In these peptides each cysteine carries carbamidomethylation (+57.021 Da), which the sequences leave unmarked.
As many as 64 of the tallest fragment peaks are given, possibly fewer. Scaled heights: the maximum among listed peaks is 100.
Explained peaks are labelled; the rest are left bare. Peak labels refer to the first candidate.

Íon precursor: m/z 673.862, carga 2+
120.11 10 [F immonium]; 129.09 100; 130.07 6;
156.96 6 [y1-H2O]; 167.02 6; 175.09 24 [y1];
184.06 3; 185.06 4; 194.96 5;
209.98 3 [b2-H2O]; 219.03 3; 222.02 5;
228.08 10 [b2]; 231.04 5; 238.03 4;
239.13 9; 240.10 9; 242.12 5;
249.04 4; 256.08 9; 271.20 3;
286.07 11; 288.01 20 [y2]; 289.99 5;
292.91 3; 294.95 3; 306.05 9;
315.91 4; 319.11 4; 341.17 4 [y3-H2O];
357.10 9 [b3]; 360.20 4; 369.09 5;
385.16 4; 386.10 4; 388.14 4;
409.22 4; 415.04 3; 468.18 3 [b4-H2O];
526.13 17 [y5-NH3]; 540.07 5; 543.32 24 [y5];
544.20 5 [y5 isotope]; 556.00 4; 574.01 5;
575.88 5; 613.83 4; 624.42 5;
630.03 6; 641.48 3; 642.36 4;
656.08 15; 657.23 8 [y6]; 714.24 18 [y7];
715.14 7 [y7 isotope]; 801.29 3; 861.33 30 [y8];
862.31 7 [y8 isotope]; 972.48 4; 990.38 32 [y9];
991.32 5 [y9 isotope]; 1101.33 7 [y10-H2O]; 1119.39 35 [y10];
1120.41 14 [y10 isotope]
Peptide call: VKEEFGNPSAIR
Confidence in the match: 99%
Chemical formula: C59H95N17O19 | Calculated mass: 1345.6990 Da | Intensity explained: 49% | Backbone bonds with an ion: 8 of 11 | Protein match: Uncharacterized protein ORF124 (ORF124, F1D1E7) | Residues: 310-321 | Precursor neutral mass: 1345.709 Da

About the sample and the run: Species listed for the study: Vibrio cholerae O1 biovar El Tor str. N16961 and Vibrio phage ICP1_2006_E. The sample: strain: ICP1_2006_Dha_E deltaCRISPR deltacas2-3; material: purified ICP1 virions; genotype: PLE-negative host; treatment: infection with ICP1_2006_Dha_E deltaCRISPR deltacas2-3 at MOI 2.5. Digestion: trypsin. MS/MS on Orbitrap Fusion Lumos, fragmentation by HCD. Fragments were measured at unit resolution, so match them within 0.5 m/z.